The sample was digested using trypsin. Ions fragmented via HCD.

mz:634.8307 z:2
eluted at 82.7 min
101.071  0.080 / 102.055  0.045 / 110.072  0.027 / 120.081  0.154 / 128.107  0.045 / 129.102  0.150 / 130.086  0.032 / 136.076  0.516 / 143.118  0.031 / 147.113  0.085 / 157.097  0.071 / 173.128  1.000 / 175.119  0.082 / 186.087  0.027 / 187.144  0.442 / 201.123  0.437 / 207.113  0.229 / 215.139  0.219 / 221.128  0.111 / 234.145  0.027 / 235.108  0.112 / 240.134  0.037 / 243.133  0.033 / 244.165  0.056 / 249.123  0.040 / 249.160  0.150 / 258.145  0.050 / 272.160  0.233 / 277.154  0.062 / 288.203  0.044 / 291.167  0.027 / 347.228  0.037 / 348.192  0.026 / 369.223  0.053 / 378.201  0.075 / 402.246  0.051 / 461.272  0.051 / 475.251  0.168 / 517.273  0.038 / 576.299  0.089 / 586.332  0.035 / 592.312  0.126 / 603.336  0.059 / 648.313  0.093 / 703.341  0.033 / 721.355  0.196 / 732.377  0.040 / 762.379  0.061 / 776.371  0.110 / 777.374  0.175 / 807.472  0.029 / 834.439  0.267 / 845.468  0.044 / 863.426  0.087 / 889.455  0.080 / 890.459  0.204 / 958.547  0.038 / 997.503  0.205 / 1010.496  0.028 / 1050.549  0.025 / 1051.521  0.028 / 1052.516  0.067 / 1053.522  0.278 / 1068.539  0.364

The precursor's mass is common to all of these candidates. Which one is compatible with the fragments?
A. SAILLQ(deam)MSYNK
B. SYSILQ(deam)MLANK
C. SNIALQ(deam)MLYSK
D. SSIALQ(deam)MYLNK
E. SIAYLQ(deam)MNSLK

It is E, SIAYLQ(deam)MNSLK. Matched fragment ions of the b and y series: 3 for A, 1 for B, 2 for C, 1 for D and 10 for E.

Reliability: very high, 99%
Fragment ions: y1-H2O (129.102) | y1-NH3 (130.086) | imm Y (136.076) | y1 (147.113) | a2 (173.128) | b2 (201.123) | internal AY-CO (207.113) | internal LQ(deam)-CO (215.139) | internal AY (235.108) | internal LQ(deam) (243.133) | a3 (244.165) | internal YL-CO (249.160) | b3 (272.160) | internal YL (277.154) | y3 (347.228) | internal IAY (348.192) | y4 (461.272) | y5 (592.312) | y6-H2O (703.341) | y6 (721.355) | y7 (834.439) | y8 (997.503) | y9-NH3 (1051.521) | y9 (1068.539)